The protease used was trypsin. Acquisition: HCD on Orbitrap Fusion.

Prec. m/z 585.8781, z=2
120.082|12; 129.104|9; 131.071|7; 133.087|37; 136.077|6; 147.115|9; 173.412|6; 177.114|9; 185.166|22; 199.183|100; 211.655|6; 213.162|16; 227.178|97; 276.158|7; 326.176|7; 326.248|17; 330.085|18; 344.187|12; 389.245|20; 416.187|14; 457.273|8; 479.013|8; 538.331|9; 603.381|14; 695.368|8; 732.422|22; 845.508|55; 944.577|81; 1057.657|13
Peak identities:
129.10 y1-H2O
147.12 y1
185.17 LV-CO internal
199.18 a2
213.16 LV internal
227.18 b2
276.16 y2
326.18 LET-H2O internal
326.25 b3
344.19 LET internal
389.25 y3
457.27 LETL internal
603.38 y5
732.42 y6
845.51 y7
944.58 y8
1057.66 y9
Top hit: ILVLETLLEK - 99%
PTMs: none | Elemental formula: C55H99N11O16 | Theoretical neutral mass: 1169.7271 Da | Mass error: +12.4 ppm | Intensity explained: 78% | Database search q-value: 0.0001 | Measured neutral mass: 1169.742 Da | Residues the ladder does not order: T6-L7